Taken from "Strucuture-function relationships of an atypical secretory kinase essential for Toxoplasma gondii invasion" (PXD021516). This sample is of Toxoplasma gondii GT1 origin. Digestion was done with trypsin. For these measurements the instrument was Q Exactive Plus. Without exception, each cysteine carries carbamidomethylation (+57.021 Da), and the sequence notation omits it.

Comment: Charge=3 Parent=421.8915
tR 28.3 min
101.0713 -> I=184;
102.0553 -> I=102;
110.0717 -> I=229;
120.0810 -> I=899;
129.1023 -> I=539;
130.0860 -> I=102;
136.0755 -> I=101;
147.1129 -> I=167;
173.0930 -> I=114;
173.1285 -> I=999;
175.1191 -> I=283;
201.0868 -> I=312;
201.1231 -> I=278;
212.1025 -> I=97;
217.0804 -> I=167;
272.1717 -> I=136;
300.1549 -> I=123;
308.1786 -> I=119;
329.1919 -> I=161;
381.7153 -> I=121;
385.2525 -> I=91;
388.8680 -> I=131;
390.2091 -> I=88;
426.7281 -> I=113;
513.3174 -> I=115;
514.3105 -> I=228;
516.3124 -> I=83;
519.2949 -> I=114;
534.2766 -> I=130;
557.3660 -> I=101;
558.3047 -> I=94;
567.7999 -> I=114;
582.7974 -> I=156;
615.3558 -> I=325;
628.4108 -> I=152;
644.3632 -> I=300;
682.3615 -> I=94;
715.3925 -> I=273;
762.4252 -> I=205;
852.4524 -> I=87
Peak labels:
ion	m/z
y1+ +R	175.1191
y2+ +P	272.1717
y3+ +L	385.2525
y4+ +Q	513.3174
y5+ +M	644.3632
y6+ +A	715.3925
y7+ +H	852.4524
y7++	426.7281
y9++ +NT	534.2766
y10++ +P	582.7974
y10+++	388.8680
immonium Q	101.0713
immonium H	110.0717
Best hit: VPNTHAMQLPR
Probability: 99%
Modifications: none
Precursor error: -2.1 ppm
Intensity explained: 27%
Bonds covered: 9 of 10
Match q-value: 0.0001
Residues the ladder does not order: N3-T4